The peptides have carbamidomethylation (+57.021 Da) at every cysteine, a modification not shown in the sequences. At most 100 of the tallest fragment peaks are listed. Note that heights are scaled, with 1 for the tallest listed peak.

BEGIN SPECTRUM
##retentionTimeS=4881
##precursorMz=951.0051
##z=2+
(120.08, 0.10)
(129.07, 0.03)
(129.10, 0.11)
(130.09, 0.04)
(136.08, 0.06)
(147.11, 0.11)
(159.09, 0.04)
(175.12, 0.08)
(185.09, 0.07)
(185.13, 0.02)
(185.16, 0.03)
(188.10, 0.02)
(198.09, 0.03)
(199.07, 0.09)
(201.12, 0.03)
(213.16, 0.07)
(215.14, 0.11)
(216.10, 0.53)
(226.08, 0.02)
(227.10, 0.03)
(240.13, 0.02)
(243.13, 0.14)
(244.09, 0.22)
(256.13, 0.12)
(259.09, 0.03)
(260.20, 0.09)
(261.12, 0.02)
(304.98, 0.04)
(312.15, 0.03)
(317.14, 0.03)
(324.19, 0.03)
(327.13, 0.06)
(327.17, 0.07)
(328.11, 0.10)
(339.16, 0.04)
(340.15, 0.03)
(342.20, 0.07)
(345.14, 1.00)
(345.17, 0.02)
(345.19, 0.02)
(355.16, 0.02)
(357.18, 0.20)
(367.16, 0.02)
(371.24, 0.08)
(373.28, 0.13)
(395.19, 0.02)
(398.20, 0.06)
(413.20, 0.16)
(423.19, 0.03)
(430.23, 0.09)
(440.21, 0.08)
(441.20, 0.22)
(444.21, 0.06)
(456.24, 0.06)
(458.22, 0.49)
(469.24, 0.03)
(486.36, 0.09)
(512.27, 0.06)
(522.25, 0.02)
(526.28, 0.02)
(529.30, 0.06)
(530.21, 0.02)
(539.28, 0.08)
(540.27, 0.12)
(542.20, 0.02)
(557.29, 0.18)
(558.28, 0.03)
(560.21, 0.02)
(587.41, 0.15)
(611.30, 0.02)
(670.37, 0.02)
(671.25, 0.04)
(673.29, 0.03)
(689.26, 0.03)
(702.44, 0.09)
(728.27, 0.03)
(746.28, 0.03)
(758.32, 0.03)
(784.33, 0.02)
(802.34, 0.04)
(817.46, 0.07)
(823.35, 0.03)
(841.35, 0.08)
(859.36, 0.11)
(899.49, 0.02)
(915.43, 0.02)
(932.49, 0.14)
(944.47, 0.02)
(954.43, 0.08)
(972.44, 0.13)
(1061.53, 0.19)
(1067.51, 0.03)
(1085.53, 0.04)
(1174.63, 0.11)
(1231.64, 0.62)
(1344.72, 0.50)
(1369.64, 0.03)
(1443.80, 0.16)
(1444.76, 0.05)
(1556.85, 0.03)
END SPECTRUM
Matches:
  TNELVLGLEDDDTLLLK, confident, 99%
PTMs: none
Precursor mass error: -4.4 ppm
Bond coverage: 14 of 16
Organism: Mus musculus
Neutral mass: 1899.996 Da
Order taken from the database: T1-N2, G7-L8
Fragment ions:
ion	m/z
b3	345.14
y11	1231.64
b2	216.10
y12	1344.72
b4	458.22
b4-NH3	441.20
internal NE	244.09
internal NEL	357.18
y9	1061.53
b5	557.29
y13	1443.80
y5	587.41
y8	932.49
internal EL	243.13
y3	373.28
b5-NH3	540.27
y1-H2O	129.10
internal TL	215.14
y1	147.11
b3-NH3	328.11
y6	702.44
y4	486.36
y2	260.20
a4	430.23
b2-NH3	199.07
b4-H2O	440.21
b5-H2O	539.28
y7	817.46
internal ELV	342.20
internal LV	213.16
b3-H2O	327.13
a5	529.30
internal NELV	456.24
y1-NH3	130.09
internal NEL-H2O	339.16
b2-H2O	198.09
internal LV-CO	185.16
a3	317.14
internal ELV-H2O	324.19
a2	188.10
internal NE-H2O	226.08
b6	670.37

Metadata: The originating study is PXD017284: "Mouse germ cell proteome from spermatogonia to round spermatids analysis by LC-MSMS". Sample from Mus musculus. The sample: material: male germ cells; fraction: fraction 1. Digestion: trypsin. Instrument: Q Exactive HF (fragmentation by HCD).